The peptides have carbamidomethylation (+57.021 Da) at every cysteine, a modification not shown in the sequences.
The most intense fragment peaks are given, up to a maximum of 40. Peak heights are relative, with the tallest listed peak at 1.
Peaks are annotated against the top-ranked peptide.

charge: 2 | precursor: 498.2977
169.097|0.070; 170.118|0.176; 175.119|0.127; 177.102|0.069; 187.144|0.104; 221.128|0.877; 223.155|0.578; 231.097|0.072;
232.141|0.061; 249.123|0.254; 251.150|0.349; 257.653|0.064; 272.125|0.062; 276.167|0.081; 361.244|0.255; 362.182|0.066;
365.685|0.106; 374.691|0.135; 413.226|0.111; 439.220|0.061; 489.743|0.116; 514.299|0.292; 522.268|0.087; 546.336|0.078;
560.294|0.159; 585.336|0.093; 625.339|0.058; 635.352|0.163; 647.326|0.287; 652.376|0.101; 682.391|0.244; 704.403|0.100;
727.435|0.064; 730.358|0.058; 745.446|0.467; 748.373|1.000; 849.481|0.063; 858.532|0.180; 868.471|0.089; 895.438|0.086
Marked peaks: 223.155 -> a2, 745.446 -> y6, 251.150 -> b2, 361.244 -> y2, 858.532 -> y7, 635.352 -> b6, 522.268 -> b5, 362.182 -> b3-H2O, 727.435 -> y6-H2O, 849.481 -> b7, 272.125 -> internal-EAA
Top hit: HIEAAIK(hib)K
Chance of being right: 0.90
Other possibilities: none
Mods: hydroxyisobutyrylation on K7
Chemical formula: C45H78N12O13
Calculated monoisotopic mass: 994.5811 Da
Precursor mass error: -0.3 ppm
Matched intensity: 31%
Measured neutral mass: 994.581 Da
Residues whose order the peaks leave open: E3-A5

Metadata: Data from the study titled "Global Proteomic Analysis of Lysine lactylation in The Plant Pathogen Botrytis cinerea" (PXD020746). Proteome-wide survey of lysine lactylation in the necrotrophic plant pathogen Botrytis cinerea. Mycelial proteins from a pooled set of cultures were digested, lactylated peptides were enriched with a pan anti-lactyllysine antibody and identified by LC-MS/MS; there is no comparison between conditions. Mycelia grown in YEPD, lysed in urea buffer, TCA/acetone precipitated, trypsin digested, high-pH reverse-phase fractionated, anti-lactyllysine immunoaffinity enriched; nanoLC C18 reversed-phase, Q Exactive Orbitrap data-dependent MS/MS. The sample: organism: Botrytis cinerea; strain: B05.10; material: mycelium; genotype: wild type; medium: YEPD; extract: anti-lactyllysine enriched tryptic peptides. Digestion enzyme: trypsin. Precursors were fragmented using HCD; instrument: Q Exactive HF.